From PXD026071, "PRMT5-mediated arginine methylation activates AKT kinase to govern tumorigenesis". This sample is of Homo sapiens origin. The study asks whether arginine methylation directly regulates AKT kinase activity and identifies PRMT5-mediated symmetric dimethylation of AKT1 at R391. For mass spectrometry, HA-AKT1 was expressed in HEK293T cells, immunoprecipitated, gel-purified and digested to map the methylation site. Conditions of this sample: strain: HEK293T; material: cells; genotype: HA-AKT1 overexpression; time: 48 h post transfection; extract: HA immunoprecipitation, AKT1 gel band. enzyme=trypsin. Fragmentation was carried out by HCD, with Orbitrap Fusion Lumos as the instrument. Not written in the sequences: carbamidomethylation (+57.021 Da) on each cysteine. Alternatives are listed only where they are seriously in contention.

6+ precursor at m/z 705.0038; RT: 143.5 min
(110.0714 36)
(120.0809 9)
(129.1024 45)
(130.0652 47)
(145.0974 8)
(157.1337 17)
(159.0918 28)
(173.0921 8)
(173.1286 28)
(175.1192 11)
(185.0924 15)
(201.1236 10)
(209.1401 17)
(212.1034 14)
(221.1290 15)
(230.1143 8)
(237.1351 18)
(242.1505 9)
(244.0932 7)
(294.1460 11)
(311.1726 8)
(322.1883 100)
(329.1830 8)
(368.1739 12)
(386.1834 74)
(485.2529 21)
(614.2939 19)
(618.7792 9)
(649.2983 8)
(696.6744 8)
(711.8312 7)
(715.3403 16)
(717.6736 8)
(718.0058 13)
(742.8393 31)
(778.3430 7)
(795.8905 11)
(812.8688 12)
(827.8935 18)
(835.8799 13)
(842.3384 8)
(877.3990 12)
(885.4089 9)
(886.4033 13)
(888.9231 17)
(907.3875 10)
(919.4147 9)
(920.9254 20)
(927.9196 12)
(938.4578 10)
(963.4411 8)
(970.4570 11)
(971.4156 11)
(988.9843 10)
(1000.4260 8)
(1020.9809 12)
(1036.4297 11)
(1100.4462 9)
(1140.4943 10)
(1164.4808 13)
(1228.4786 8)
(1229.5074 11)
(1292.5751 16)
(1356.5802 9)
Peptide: TFHVETPEEREEWTTAIQTVADGLKKQEEEEM(+15.99)DFR
Confidence: 99%
Alternatives: none found
Chemical formula: C182H278N48O66S | Monoisotopic mass: 4223.9593 Da | Intensity explained: 76% | Cleavages seen: 17 of 34 | Protein: RAC-alpha serine/threonine-protein kinase (AKT1, P31749) | Taxon: Homo sapiens | Precursor neutral mass: 4223.979 Da | Order taken from the database: T1-H3, P7-E12, T15-Q18, G23-K25, Q27-E29, E30-D33
Fragment ions: 175.12 -> y1, 322.19 -> y2, 842.34 -> y6, 1228.48 -> y9, 1356.58 -> y10, 827.89 -> y13(2+), 885.41 -> y14(2+), 920.93 -> y15(2+), 970.46 -> y16(2+), 1020.98 -> y17(2+), 386.18 -> b3, 485.25 -> b4, 614.29 -> b5, 715.34 -> b6, 742.84 -> b12(2+), 835.88 -> b13(2+), 886.40 -> b14(2+), 649.30 -> y5-64, 778.34 -> y6-64, 907.39 -> y7-64, 1036.43 -> y8-64, 1164.48 -> y9-64, 1292.58 -> y10-64, 795.89 -> y13-64(2+), 888.92 -> y15-64(2+), 938.46 -> y16-64(2+), 988.98 -> y17-64(2+), 368.17 -> b3-18, 877.40 -> b14-18(2+), 927.92 -> b15-18(2+), 963.44 -> b16-18(2+), 221.13 -> a2, 145.10 -> internal TA-28, 173.09 -> internal TA, 173.13 -> internal TV-28, 201.12 -> internal TV, 209.14 -> internal HV-28, 212.10 -> internal QT-18, 230.11 -> internal QT, 237.14 -> internal HV, 242.15 -> internal IQ, 244.09 -> internal ADG, 311.17 -> internal QTV-18, 329.18 -> internal QTV, 110.07 -> imm H, 120.08 -> imm F, 159.09 -> imm W